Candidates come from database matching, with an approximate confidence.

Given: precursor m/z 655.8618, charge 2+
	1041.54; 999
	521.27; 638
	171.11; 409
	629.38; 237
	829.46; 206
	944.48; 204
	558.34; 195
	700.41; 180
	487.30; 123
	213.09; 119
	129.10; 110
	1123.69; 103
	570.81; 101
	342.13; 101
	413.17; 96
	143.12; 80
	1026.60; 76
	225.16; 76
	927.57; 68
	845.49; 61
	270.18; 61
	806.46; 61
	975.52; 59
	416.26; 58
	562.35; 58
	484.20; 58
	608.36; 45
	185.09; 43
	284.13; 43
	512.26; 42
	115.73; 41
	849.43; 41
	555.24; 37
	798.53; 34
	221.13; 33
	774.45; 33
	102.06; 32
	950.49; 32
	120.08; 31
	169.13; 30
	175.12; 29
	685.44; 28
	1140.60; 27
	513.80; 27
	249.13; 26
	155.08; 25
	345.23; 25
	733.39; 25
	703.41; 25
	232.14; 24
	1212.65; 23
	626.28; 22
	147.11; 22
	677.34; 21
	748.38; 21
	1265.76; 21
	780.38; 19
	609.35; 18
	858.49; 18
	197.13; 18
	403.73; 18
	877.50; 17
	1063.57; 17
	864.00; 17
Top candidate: VAVPDEAAAAALGR (prob. 0.99)
Chemical formula: C56H95N17O19
Calculated mass: 1309.6990 Da
Error: +7.6 ppm
Explained intensity: 75%
Backbone bonds with an ion: 12 of 13
From protein: 4-hydroxy-3-methylbut-2-en-1-yl diphosphate synthase (flavodoxin) (ispG, A0A8S0Y3Y1)
Taxon: Acididesulfobacillus acetoxydans
Measured neutral mass: 1309.709 Da
Order taken from the database: V1-A2
Identified fragments: 102.06 [imm E]; 143.12 [a2]; 169.13 [int. VP-CO]; 171.11 [b2]; 175.12 [y1]; 185.09 [int. PD-CO]; 197.13 [int. VP]; 213.09 [int. PD]; 232.14 [y2]; 270.18 [b3]; 342.13 [int. PDE]; 345.23 [y3]; 413.17 [int. PDEA]; 416.26 [y4]; 484.20 [int. PDEAA]; 487.30 [y5]; 512.26 [y11-H2O²⁺]; 521.27 [y11²⁺]; 555.24 [int. PDEAAA]; 558.34 [y6]; 570.81 [y12²⁺]; 629.38 [y7]; 700.41 [y8]; 829.46 [y9]; 944.48 [y10]; 1041.54 [y11]; 1140.60 [y12]
Probably co-isolated: KIGTFGVAAPVEIARPITK (3+, m/z 656.73): 147.11 [y1]; 685.44 [y6]; 703.41 [b7]; 774.45 [b8]; 845.49 [b9]; 1123.69 [y10]; 1265.76 [y12]

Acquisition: Source species: Acididesulfobacillus acetoxydans. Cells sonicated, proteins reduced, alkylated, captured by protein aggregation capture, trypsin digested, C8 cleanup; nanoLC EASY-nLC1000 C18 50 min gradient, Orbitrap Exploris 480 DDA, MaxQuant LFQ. Recorded for this sample: strain: DSM 29876; material: cells; medium: anoxic basal medium with glycerol and yeast extract; time: mid-exponential phase; treatment: nitrate as electron acceptor (20 mM nitrate). Proteins were proteolysed with trypsin. Peptides were fragmented with HCD and the spectra were recorded on Orbitrap Exploris 480.